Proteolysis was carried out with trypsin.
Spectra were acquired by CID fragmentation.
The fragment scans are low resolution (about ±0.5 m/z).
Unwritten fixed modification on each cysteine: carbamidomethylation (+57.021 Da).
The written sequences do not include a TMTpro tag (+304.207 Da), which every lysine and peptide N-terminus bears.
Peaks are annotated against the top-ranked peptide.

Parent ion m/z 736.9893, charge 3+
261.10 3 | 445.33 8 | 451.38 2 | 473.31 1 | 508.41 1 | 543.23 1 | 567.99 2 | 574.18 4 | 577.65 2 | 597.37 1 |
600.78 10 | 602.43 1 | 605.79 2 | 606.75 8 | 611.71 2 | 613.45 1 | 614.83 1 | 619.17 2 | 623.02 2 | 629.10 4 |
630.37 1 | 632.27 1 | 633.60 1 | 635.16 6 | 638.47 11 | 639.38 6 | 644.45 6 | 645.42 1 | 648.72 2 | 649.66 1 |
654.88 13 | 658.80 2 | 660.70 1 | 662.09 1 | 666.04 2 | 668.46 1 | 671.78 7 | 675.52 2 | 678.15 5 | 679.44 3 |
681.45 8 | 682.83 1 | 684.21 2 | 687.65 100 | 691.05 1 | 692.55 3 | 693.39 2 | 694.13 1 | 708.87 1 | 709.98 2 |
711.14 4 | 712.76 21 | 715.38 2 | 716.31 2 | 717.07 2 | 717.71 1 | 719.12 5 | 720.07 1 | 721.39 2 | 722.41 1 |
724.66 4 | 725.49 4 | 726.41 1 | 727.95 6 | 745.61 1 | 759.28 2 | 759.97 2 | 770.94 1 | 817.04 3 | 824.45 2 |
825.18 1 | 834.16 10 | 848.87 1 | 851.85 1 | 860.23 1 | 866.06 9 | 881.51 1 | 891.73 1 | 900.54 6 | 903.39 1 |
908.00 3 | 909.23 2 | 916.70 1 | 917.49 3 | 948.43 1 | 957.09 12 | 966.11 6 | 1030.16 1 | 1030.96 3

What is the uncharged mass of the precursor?
In daltons, 2207.946, from (m/z − 1.00728) × 3.

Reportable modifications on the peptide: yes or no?
Yes, it carries phosphorylation on S2.

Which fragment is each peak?
834.16 = y17^2, 824.45 = b5, 866.06 = b15^2, 966.11 = b17^2, 261.10 = y2-H2O, 445.33 = b2-H3PO4, 759.28 = b14-H3PO4^2, 817.04 = b15-H3PO4^2, 957.09 = b17-H2O^2, 638.47 = b17-H2O^3, 654.88 = b18-H3PO4^3, 681.45 = b18-H2O^3, 687.65 = b18^3 or b12-H3PO4^2

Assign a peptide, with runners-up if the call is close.
AS[Phospho]PALGSGHHDGSGDSLEM 0.99

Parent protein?
Mitochondrial import receptor subunit TOM70 (Tomm70, Q9CZW5), residues 93 to 111 (other genes whose proteins hold it: 1).

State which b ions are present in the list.
b5, b15 and b17.

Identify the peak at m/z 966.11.
That's b17^2 at m/z 966.11, in other words the first 17 residues (ASPALGSGHHDGSGDSL), charge 2+.